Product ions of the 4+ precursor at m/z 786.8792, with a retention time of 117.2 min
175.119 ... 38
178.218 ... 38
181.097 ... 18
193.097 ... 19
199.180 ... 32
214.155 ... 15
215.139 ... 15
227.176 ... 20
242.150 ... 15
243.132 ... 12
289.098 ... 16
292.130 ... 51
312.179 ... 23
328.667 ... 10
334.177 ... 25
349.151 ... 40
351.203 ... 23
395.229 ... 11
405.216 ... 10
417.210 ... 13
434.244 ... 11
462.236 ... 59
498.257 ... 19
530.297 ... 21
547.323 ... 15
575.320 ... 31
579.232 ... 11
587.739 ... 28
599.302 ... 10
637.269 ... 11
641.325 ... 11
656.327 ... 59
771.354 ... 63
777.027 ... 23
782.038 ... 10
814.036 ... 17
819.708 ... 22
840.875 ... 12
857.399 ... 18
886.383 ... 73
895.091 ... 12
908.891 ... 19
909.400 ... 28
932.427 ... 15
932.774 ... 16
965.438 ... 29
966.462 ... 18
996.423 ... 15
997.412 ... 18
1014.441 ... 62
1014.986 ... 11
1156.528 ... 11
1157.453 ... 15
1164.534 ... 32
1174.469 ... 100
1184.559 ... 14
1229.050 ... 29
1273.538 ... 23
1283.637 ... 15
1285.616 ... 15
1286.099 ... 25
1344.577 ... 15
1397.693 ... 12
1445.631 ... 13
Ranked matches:
* LGYQLIEGNQVLHSFTAVC[Carbamidomethyl]QDDGTWHR - confident
Calculated monoisotopic mass: 3143.4883 Da | Bonds covered: 19 of 26 | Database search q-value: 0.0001 | From protein: complement subcomponent C1r (C1R, A0A1D5QCT0) | Position in protein: 414-440 | Neutral mass: 3143.488 Da
Marked peaks: 175.119 is y1+, 312.179 is y2+, 498.257 is y3+, 599.302 is y4+, 656.327 is y5+, 328.667 is y5++, 771.354 is y6+, 886.383 is y7+, 1014.441 is y8+, 1174.469 is y9+, 587.739 is y9++, 1273.538 is y10+, 637.269 is y10++, 1344.577 is y11+, 1445.631 is y12+, 908.891 is y15++, 965.438 is y16++, 1164.534 is y20++, 1229.050 is y21++, 819.708 is y21+++, 857.399 is y22+++, 895.091 is y23+++, 334.177 is b3+, 462.236 is b4+, 575.320 is b5+, 996.423 is y8-H2O+, 997.412 is y8-NH3+, 1157.453 is y9-NH3+, 579.232 is y9-NH3++, 434.244 is a4+, 547.323 is a5+, 199.180 is int LI-CO, 214.155 is int QL-CO, 215.139 is int IE-CO, 227.176 is int LI, 242.150 is int QL, 243.132 is int IE, 289.098 is int C[Carbamidomethyl]Q, 292.130 is int YQ, 349.151 is int GYQ, 405.216 is int YQL, 909.400 is y15++ M+1

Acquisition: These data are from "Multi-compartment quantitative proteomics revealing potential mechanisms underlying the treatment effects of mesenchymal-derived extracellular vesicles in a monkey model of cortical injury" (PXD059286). The sample analysed here came from Macaca mulatta. Recorded for this sample: material: depleted plasma; health: cortical injury of primary motor cortex; time: 14 days after injury (before second infusion). Cleaved with trypsin. The spectra come from Orbitrap Fusion Lumos, and fragmentation was by HCD.